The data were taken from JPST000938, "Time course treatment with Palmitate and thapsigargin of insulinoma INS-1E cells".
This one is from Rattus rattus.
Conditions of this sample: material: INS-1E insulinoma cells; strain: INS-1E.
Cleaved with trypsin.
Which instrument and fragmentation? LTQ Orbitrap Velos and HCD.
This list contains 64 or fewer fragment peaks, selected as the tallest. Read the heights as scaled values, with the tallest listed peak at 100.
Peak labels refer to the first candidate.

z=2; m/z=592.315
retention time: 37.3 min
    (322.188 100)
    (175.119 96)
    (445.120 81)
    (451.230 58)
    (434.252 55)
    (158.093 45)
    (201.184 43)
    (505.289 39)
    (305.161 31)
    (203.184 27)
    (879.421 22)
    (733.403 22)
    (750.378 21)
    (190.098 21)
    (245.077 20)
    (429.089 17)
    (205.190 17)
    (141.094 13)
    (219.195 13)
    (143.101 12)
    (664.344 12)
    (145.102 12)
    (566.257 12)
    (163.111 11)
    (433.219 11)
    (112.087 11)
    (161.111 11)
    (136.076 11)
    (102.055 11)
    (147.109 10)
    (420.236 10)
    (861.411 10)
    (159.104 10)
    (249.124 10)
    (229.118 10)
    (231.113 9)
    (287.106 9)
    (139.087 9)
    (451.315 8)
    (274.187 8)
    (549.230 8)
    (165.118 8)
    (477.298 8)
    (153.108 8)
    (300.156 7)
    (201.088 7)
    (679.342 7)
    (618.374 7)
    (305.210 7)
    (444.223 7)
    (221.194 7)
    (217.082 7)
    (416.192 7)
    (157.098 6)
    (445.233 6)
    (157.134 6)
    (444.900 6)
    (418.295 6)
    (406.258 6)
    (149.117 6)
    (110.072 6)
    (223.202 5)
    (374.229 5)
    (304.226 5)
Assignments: 175.119 (y1 +R) | 322.188 (y2 +F) | 451.230 (y3 +E) | 566.257 (y4 +D) | 679.342 (y5 +I) | 750.378 (y6 +A) | 434.252 (b1 +[iTRAQ8plex]-E) | 505.289 (b2 +A) | 618.374 (b3 +I) | 733.403 (b4 +D) | 158.093 (y1-17) | 305.161 (y2-17) | 433.219 (y3-18) | 549.230 (y4-17) | 406.258 (a1) | 477.298 (a2) | 217.082 (internal DE-28) | 229.118 (internal ID) | 245.077 (internal DE) | 300.156 (internal AID) | 102.055 (imm(E)) | 112.087 (imm(R-17)) | 305.210 (intact tag)
Suggested sequence: [iTRAQ8plex]-EAIDEFR
Estimated confidence: almost certain
Competing matches: none found
Formula: C45[13C]7H82N13[15N]O17; Calculated monoisotopic mass: 1182.6188 Da; Explained intensity: 54%; Bonds covered: 6 of 6; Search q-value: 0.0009; Measured neutral mass: 1182.615 Da; Order taken from the database: none